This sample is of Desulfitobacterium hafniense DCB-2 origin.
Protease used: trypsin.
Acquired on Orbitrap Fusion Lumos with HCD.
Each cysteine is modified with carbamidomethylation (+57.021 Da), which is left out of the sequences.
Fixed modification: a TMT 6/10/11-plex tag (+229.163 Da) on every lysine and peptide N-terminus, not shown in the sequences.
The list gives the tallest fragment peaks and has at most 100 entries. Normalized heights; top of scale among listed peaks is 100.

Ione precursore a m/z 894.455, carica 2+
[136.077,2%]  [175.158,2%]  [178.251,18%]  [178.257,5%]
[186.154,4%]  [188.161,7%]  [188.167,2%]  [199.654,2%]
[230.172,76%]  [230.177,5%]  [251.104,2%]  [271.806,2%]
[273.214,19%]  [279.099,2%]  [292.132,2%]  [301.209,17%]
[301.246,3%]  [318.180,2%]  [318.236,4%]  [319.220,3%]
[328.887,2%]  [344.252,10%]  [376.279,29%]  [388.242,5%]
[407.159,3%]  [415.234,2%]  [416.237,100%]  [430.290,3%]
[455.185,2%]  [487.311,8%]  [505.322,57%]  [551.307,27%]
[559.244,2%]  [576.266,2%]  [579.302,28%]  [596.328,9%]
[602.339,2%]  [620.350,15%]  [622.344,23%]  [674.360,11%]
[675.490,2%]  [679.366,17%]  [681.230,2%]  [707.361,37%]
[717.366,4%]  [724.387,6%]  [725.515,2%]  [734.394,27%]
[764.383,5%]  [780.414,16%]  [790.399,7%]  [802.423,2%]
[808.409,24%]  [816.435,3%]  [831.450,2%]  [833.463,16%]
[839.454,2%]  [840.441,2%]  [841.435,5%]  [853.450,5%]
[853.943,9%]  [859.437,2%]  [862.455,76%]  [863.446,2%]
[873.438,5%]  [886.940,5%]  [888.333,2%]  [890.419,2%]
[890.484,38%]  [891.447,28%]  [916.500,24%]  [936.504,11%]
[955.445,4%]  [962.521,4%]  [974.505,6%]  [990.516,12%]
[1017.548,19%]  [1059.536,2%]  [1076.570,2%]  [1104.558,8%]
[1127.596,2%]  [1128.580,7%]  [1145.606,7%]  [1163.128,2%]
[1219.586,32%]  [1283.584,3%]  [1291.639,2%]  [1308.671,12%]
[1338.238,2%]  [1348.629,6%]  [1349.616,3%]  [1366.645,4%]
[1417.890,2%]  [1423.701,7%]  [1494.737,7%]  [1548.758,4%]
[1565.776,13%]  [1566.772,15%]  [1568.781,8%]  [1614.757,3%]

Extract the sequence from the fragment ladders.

Converting the precursor at m/z 894.455 (2+) to neutral mass gives 1786.895 Da.

Reading the y ions from the C-terminus, with water plus a proton (19.018) as the start:
y1 376.279: +357.261 = K(+229.16)
y2 505.322: +129.043 = E
y3 620.350: +115.028 = D
y4 734.394: +114.044 = N
y5 833.463: +99.069 = V
Gap from the last y ion to MH+: 954.44 = residues left unassigned

In the b series, reading runs from the N-terminus and begins at a proton (1.007):
b1 301.209: +300.202 = A with the terminal +229.16
b2 416.237: +115.028 = D
b3 579.302: +163.065 = Y
b4 707.361: +128.059 = Q
b5 808.409: +101.048 = T
b6 955.445: +147.036 = M(+15.99)
b? 1283.584: +328.139 = residues left unassigned
MH+ less water exceeds the last b ion by 486.31, corresponding to a gap (could be E + K(+229.16), in either order)

The matched peptide reads ADYQTM[Oxidation]VNDEK and has a calculated mass of 1786.881 Da.

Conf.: 0.99
Interpreted peaks: b2 416.237, intact tag 230.172, precursor-CH4SO²⁺ 862.455, y2 505.322, b4 707.361, b9-CH4SO 1219.586, y1 376.279, b6-CH4SO 891.447, b3 579.302, a3 551.307, y4 734.394, b5 808.409, y6-CH4SO 916.500, a1 273.214, y7-CH4SO 1017.548, b1 301.209, a4 679.366, y5 833.463, a5 780.414, y3 620.350, y9-CH4SO 1308.671, b7-CH4SO 990.516, b8-CH4SO 1104.558, y2-H2O 487.311, y10-CH4SO 1423.701, y8-CH4SO 1145.606, b5-H2O 790.399, b10-CH4SO 1348.629, a2 388.242, b6 955.445, y4-NH3 717.366, internal DYQ 407.159, y5-NH3 816.435, b9 1283.584, imm Y 136.077, y3-H2O 602.339